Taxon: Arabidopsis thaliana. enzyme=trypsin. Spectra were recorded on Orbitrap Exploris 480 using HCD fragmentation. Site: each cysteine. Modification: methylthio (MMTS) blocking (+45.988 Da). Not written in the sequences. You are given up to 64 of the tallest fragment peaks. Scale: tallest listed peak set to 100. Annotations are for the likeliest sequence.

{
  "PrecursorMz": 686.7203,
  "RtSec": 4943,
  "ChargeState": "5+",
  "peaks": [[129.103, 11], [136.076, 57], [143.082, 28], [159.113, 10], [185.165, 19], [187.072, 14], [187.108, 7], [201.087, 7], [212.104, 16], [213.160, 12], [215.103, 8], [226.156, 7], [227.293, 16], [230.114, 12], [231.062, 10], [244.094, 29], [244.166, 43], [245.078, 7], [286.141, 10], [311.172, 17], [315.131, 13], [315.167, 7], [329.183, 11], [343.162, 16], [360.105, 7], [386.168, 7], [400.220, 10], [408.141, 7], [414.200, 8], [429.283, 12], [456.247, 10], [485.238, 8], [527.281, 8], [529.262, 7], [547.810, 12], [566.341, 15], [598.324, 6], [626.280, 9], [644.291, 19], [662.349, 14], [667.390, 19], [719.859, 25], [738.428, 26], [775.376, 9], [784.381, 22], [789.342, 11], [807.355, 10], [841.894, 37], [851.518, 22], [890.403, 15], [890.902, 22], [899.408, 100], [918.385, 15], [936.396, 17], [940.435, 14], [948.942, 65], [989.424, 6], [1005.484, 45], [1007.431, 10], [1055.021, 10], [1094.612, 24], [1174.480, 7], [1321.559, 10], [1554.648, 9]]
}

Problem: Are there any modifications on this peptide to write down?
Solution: No modification to report.

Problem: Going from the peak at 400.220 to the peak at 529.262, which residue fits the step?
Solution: They sit 129.042 apart, and that matches glutamate (E) (residue mass 129.043).

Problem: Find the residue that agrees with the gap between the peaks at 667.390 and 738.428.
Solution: The separation is 71.038, consistent with alanine (A) at residue mass 71.037.

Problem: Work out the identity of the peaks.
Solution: 129.103 y1-H2O, 136.076 imm Y, 143.082 b2, 159.113 internal SV-CO, 185.165 internal VL-CO, 187.072 internal GE, 187.108 internal SV, 201.087 internal AE, 212.104 b3-H2O, 213.160 internal VL, 215.103 internal VD, 226.156 y2-H2O, 230.114 b3, 231.062 internal DD, 244.094 internal GGE, 244.166 y2, 245.078 internal ED, 286.141 internal GEV, 311.172 b4-H2O, 315.131 internal AGGE, 329.183 b4, 343.162 internal GGEV, 360.105 internal DDE, 400.220 b5, 408.141 internal EDY, 429.283 y4, 529.262 b6, 547.810 y10²⁺, 566.341 y5, 626.280 b7-H2O, 644.291 b7, 662.349 y12²⁺, 667.390 y6, 719.859 y13²⁺, 738.428 y7, 775.376 y14-H2O²⁺, 784.381 y14²⁺, 789.342 b8-H2O, 807.355 b8, 841.894 y15²⁺, 851.518 y8, 890.403 y16-H2O²⁺, 890.902 y16-NH3²⁺, 899.408 y16²⁺, 918.385 b9-H2O, 936.396 b9, 940.435 y17-NH3²⁺, 948.942 y17²⁺, 989.424 b10-H2O, 1005.484 y18²⁺, 1007.431 b10, 1055.021 y19²⁺, 1094.612 y10, 1321.559 b14

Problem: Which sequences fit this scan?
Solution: AASVAEDYEAAGGEVLVDDEDNDGWLATHGKPK [0.99]